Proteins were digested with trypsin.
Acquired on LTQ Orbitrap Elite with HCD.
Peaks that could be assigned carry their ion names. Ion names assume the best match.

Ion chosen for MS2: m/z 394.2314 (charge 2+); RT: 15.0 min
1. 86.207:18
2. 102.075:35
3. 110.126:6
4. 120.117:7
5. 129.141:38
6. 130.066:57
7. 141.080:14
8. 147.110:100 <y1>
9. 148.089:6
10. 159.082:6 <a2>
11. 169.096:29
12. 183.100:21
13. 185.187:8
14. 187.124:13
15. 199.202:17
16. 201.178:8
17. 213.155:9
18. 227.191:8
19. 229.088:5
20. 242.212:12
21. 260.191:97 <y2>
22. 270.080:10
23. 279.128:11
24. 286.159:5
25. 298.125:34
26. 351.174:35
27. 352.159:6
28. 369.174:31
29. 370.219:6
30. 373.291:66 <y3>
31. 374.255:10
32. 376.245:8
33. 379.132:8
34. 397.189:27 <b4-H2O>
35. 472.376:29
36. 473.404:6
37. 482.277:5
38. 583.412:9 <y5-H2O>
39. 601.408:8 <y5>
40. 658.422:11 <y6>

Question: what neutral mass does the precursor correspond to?
First m/z − 1.00728, then × 2: 786.448 Da.

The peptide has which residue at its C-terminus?
Residue: lysine (K).

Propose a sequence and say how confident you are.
{"EGEVILK": "99%"}

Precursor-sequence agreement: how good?
The error is -0.6 ppm relative to the theoretical m/z of 394.2316.

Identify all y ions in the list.
y1, y2, y3, y5 and y6.